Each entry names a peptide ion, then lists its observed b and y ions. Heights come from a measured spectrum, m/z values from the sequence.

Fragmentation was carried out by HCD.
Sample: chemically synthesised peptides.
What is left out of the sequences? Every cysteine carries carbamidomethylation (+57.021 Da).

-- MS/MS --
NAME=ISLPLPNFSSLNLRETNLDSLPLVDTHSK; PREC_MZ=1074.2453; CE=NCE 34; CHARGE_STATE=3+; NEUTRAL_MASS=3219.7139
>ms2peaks
Mz:147.1128 | i:3 | label:y1
Mz:201.1234 | i:23 | label:b2
Mz:234.1448 | i:9 | label:y2
Mz:314.2074 | i:5 | label:b3
Mz:371.2037 | i:28 | label:y3
Mz:411.2602 | i:18 | label:b4
Mz:448.7455 | i:12 | label:y8++
Mz:472.2514 | i:51 | label:y4
Mz:505.2875 | i:1 | label:y9++
Mz:524.3442 | i:3 | label:b5
Mz:587.2784 | i:33 | label:y5
Mz:686.3468 | i:18 | label:y6
Mz:799.4308 | i:7 | label:y7
Mz:896.4836 | i:100 | label:y8
Mz:912.9761 | i:3 | label:y16++
Mz:969.5182 | i:3 | label:y17++
Mz:1009.5677 | i:7 | label:y9
Mz:1026.5397 | i:5 | label:y18++
Mz:1056.5724 | i:2 | label:b10
Mz:1083.0817 | i:5 | label:y19++
Mz:1096.5997 | i:32 | label:y10
Mz:1126.5977 | i:9 | label:y20++
Mz:1170.1136 | i:25 | label:y21++
Mz:1211.6266 | i:12 | label:y11
Mz:1243.6479 | i:25 | label:y22++
Mz:1300.6694 | i:14 | label:y23++
Mz:1324.7107 | i:4 | label:y12
Mz:1349.1958 | i:94 | label:y24++
Mz:1405.7378 | i:8 | label:y25++
Mz:1438.7537 | i:3 | label:y13
Mz:1454.2642 | i:28 | label:y26++
Mz:1539.8013 | i:2 | label:y14

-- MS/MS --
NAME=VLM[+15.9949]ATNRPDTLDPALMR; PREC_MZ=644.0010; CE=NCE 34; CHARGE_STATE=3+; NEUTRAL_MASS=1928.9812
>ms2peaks
Mz:175.1190 | i:22 | label:y1
Mz:213.1598 | i:22 | label:b2
Mz:294.1703 | i:6 | label:y5++
Mz:306.1594 | i:2 | label:y2
Mz:360.1952 | i:6 | label:b3
Mz:490.2806 | i:3 | label:y4
Mz:587.3334 | i:100 | label:y5
Mz:642.8401 | i:2 | label:y11++
Mz:699.8616 | i:5 | label:y12++
Mz:702.3604 | i:4 | label:y6
Mz:750.3854 | i:15 | label:y13++
Mz:785.9039 | i:45 | label:y14++
Mz:859.4216 | i:26 | label:y15++
Mz:915.9637 | i:3 | label:y16++
Mz:916.4921 | i:9 | label:y8
Mz:1128.5718 | i:6 | label:y10

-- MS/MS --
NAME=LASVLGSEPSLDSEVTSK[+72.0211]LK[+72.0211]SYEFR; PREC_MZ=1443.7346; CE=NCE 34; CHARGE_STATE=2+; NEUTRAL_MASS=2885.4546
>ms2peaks
Mz:175.1190 | i:24 | label:y1
Mz:185.1284 | i:22 | label:b2
Mz:272.1605 | i:41 | label:b3
Mz:322.1874 | i:51 | label:y2
Mz:371.2289 | i:44 | label:b4
Mz:451.2299 | i:24 | label:y3
Mz:484.3130 | i:10 | label:b5
Mz:541.3344 | i:4 | label:b6
Mz:614.2933 | i:32 | label:y4
Mz:701.3253 | i:100 | label:y5
Mz:757.4091 | i:5 | label:b8
Mz:901.4414 | i:70 | label:y6
Mz:1014.5255 | i:57 | label:y7
Mz:1065.5337 | i:7 | label:y17++
Mz:1214.6416 | i:29 | label:y8
Mz:1301.6736 | i:43 | label:y9
Mz:1385.6794 | i:4 | label:b14
Mz:1402.7213 | i:73 | label:y10
Mz:1501.7897 | i:35 | label:y11
Mz:1630.8323 | i:16 | label:y12
Mz:1717.8643 | i:38 | label:y13
Mz:1832.8912 | i:30 | label:y14
Mz:1945.9753 | i:4 | label:y15

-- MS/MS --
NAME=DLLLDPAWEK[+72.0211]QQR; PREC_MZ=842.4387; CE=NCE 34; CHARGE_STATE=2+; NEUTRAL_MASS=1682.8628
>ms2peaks
Mz:175.1190 | i:4 | label:y1
Mz:229.1183 | i:47 | label:b2
Mz:303.1775 | i:3 | label:y2
Mz:342.2024 | i:34 | label:b3
Mz:431.2361 | i:6 | label:y3
Mz:455.2864 | i:2 | label:b4
Mz:473.7407 | i:1 | label:y6++
Mz:557.7856 | i:10 | label:y8++
Mz:570.3134 | i:1 | label:b5
Mz:615.2991 | i:1 | label:y9++
Mz:631.3522 | i:16 | label:y4
Mz:738.4033 | i:1 | label:b7
Mz:760.3948 | i:11 | label:y5
Mz:946.4741 | i:17 | label:y6
Mz:1017.5112 | i:9 | label:y7
Mz:1114.5640 | i:100 | label:y8
Mz:1229.5909 | i:29 | label:y9
Mz:1342.6750 | i:11 | label:y10
Mz:1455.7590 | i:2 | label:y11

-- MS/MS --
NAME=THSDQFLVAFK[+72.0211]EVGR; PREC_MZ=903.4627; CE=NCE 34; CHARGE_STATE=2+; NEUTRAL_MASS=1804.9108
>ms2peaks
Mz:175.1190 | i:17 | label:y1
Mz:232.1404 | i:7 | label:y2
Mz:239.1139 | i:100 | label:b2
Mz:326.1459 | i:16 | label:b3
Mz:331.2088 | i:13 | label:y3
Mz:441.1729 | i:13 | label:b4
Mz:460.2514 | i:7 | label:y4
Mz:569.2314 | i:12 | label:b5
Mz:660.3675 | i:10 | label:y5
Mz:683.3799 | i:1 | label:y11++
Mz:716.2998 | i:13 | label:b6
Mz:807.4359 | i:17 | label:y6
Mz:829.3839 | i:12 | label:b7
Mz:852.9388 | i:5 | label:y14++
Mz:878.4730 | i:48 | label:y7
Mz:928.4523 | i:4 | label:b8
Mz:977.5414 | i:40 | label:y8
Mz:999.4894 | i:4 | label:b9
Mz:1090.6255 | i:37 | label:y9
Mz:1237.6940 | i:31 | label:y10
Mz:1365.7526 | i:22 | label:y11
Mz:1480.7794 | i:21 | label:y12
Mz:1567.8115 | i:63 | label:y13

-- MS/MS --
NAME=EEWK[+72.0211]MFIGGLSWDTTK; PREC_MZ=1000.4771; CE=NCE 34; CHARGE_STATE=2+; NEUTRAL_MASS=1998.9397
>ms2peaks
Mz:147.1128 | i:9 | label:y1
Mz:248.1605 | i:11 | label:y2
Mz:259.0925 | i:21 | label:b2
Mz:349.2082 | i:27 | label:y3
Mz:445.1718 | i:12 | label:b3
Mz:464.2351 | i:33 | label:y4
Mz:632.3076 | i:4 | label:b10++
Mz:645.2878 | i:18 | label:b4
Mz:650.3144 | i:25 | label:y5
Mz:737.3464 | i:39 | label:y6
Mz:776.3284 | i:7 | label:b5
Mz:850.4305 | i:9 | label:y7
Mz:907.4520 | i:24 | label:y8
Mz:923.3968 | i:6 | label:b6
Mz:964.4734 | i:100 | label:y9
Mz:1077.5575 | i:39 | label:y10
Mz:1224.6259 | i:49 | label:y11
Mz:1355.6664 | i:42 | label:y12
Mz:1555.7825 | i:8 | label:y13